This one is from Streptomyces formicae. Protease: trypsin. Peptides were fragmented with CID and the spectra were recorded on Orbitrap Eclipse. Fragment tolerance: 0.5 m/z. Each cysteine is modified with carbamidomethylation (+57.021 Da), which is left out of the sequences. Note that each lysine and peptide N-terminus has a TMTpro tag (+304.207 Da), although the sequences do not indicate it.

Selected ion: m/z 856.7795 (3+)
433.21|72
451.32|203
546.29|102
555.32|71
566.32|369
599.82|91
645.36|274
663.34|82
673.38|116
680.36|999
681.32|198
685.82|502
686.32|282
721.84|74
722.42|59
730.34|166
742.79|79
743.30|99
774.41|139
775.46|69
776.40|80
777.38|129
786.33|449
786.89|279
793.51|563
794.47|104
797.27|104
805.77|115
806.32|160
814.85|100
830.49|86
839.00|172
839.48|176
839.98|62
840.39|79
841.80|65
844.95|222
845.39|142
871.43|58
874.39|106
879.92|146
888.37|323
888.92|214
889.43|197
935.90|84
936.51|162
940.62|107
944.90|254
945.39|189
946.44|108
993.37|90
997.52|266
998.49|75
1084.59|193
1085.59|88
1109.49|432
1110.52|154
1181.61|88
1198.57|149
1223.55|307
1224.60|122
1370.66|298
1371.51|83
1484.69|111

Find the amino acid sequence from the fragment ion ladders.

The precursor is at m/z 856.7795, its charge is 3+, and its neutral mass is 2567.317 Da.

y series read C-terminus first; origin at water plus a proton (19.018):
y1 451.32: +432.30 = K(+304.21)
y2 566.32: +115.00 = D
y3 680.36: +114.04 = N
y4 793.51: +113.15 = L/I
y5 940.62: +147.11 = F
y6 997.52: +56.90 = G
y7 1084.59: +87.07 = S
y8 1198.57: +113.98 = N
Subtracting the last y ion from MH+: 1369.75 = a gap of unknown composition

From the N-terminus, the b series, with one proton (1.007) as its origin:
b1 433.21: +432.20 = Q with the terminal +304.21
b2 546.29: +113.08 = L/I
b3 645.36: +99.07 = V
b4 774.41: +129.05 = E
b ion 1109.49: +335.08 = a gap of unknown composition
b ion 1223.55: +114.06 = N
b ion 1370.66: +147.11 = F
b ion 1484.69: +114.03 = N

Partial sequence: QLVE[335.08 Da]NFNSGFLNDK. Leu and Ile weigh the same, so both are written L.

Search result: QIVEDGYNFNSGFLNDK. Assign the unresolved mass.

DGY weighs 335.112, for the gap of 335.08.
The peptide's calculated mass is 2567.315 Da.

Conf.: 99%
Peak labels: b1+ at 433.21, y1+ at 451.32, b2+ at 546.29, b7++ at 555.32, y2+ at 566.32, y8++ at 599.82, b3+ at 645.36, y3-NH3+ at 663.34, y9++ at 673.38, y3+ at 680.36, y3+ M+1 at 681.32, b9++ at 685.82, y10++ at 730.34, b10++ at 743.30, b4+ at 774.41, y4-NH3+ at 776.40, b11-H2O++ at 777.38, b11++ at 786.33, y4+ at 793.51, y4+ M+1 at 794.47, b12++ at 814.85, b5-H2O+ at 871.43, b13++ at 888.37, b14-H2O++ at 935.90, y5+ at 940.62, b14++ at 944.90, y6+ at 997.52, y6+ M+1 at 998.49, y7+ at 1084.59, y7+ M+1 at 1085.59, b7+ at 1109.49, b7+ M+1 at 1110.52, y8-NH3+ at 1181.61, y8+ at 1198.57, b8+ at 1223.55, b8+ M+1 at 1224.60, b9+ at 1370.66, b9+ M+1 at 1371.51, b10+ at 1484.69